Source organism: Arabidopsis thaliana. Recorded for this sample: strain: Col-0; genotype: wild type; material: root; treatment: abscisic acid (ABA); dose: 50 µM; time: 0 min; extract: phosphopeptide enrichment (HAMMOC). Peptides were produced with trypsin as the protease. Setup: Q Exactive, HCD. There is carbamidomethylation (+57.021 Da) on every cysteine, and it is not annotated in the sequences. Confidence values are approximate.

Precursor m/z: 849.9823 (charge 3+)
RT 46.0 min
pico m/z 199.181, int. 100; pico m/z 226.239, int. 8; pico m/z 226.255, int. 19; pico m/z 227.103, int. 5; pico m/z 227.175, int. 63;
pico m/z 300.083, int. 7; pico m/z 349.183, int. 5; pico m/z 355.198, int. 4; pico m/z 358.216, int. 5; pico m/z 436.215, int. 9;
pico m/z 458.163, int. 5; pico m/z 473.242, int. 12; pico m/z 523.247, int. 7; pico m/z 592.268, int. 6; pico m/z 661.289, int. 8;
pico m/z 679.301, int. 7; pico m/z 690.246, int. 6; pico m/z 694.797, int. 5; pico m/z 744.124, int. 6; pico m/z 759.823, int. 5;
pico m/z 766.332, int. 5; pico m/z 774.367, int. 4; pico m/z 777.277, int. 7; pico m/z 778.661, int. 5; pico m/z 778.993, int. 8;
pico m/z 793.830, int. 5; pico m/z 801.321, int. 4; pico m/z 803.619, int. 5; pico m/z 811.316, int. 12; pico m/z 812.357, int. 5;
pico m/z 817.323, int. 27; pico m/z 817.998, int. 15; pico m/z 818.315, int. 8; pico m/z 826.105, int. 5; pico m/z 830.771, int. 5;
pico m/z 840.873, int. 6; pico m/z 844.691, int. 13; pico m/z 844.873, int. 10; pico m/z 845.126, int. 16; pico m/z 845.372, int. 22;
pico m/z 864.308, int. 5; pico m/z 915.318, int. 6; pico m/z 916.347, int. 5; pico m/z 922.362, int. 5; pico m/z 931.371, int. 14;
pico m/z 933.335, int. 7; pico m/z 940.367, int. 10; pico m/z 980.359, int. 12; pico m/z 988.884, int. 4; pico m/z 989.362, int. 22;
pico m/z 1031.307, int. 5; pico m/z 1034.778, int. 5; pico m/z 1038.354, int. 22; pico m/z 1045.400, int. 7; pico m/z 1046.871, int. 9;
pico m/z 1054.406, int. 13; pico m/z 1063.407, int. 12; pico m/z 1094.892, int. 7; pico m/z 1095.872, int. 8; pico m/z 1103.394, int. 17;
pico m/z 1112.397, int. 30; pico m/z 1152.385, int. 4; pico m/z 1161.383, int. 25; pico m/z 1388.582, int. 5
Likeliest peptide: IIMDPEKSEDDDES[Phospho]SSS[Phospho]SSSSR
Assignment confidence: 90%
Alternatives: IIMDPEKSEDDDES[Phospho]SSSS[Phospho]SSSR, 5%
Localization is not certain.
Mods: phosphorylation on S14 and phosphorylation on S17
Elemental formula: C92H152N26O52P2S
Bonds covered: 11 of 21
Measured neutral mass: 2546.925 Da
Order not shown by the fragments: P5-D12, S20-R22
Fragment annotation for the leading candidate: [(199.181, "a(2)"), (227.103, "int(PE)"), (227.175, "b(2)"), (349.183, "y(3)"), (355.198, "int(PEK)"), (358.216, "b(3)"), (436.215, "y(4)"), (473.242, "b(4)"), (523.247, "y(5)"), (592.268, "y(6)-H3PO4"), (679.301, "y(7)-H3PO4"), (690.246, "y(6)"), (694.797, "b(12)^2+"), (766.332, "y(8)-H3PO4"), (777.277, "y(7)"), (793.830, "b(14)-H3PO4^2+"), (817.323, "precursor-H3PO4^3+"), (864.308, "y(8)"), (933.335, "y(9)-H3PO4"), (989.362, "y(18)-H3PO4^2+"), (1031.307, "y(9)"), (1038.354, "y(18)^2+"), (1046.871, "y(19)-H3PO4^2+"), (1095.872, "y(19)^2+"), (1112.397, "y(20)-H3PO4^2+"), (1152.385, "y(20)-H2O^2+"), (1161.383, "y(20)^2+"), (1388.582, "b(12)")]